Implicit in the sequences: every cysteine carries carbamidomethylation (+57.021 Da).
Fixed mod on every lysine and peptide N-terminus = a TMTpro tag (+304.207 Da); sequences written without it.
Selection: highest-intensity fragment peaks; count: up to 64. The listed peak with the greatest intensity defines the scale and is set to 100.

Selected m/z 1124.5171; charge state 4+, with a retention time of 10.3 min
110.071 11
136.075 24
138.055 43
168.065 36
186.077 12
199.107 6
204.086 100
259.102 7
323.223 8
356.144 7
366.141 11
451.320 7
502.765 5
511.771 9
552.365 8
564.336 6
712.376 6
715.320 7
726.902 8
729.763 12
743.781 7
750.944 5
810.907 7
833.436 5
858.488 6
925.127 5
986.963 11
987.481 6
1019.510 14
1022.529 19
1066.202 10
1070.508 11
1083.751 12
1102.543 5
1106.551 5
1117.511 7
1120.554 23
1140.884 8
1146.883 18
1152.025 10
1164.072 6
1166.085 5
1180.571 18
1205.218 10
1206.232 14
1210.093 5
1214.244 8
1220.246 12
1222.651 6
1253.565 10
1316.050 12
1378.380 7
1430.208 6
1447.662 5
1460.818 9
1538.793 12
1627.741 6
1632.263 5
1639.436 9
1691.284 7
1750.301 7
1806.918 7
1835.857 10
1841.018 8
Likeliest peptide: no confident match

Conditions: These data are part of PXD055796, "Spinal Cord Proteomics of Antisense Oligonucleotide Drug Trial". Source organism: Homo sapiens. Conditions of this sample: run type: fraction series; material: spinal cord tissue; extract: high-pH reversed-phase peptide fraction; fraction: 57. Digestion: trypsin. Peptides were fragmented with HCD and the spectra were recorded on Orbitrap Astral.